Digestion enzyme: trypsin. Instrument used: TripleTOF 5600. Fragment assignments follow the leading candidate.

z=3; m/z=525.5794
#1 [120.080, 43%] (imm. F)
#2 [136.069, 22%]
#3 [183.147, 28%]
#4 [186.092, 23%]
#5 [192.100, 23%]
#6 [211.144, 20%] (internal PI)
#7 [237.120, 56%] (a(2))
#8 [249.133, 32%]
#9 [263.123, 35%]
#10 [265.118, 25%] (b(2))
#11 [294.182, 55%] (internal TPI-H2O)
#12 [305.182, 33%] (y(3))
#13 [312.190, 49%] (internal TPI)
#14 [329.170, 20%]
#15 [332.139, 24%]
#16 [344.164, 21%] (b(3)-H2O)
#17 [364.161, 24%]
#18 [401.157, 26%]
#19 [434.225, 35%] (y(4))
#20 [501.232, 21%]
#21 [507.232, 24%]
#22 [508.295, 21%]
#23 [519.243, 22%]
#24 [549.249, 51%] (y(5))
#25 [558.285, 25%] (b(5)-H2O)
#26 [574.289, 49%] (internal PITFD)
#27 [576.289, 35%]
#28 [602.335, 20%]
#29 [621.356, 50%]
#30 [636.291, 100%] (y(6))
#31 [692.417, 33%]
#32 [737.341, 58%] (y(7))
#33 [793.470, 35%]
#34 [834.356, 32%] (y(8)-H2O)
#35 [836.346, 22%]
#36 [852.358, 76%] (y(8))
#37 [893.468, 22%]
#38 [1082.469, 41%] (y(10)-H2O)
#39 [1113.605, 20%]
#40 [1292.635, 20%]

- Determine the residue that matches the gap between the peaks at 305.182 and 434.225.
  They sit 129.043 apart, and that matches glutamate (E) (residue mass 129.043).

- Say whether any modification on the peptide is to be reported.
  No, nothing to report.

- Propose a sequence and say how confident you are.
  {"YTPITFDTSDESAK": "very high"}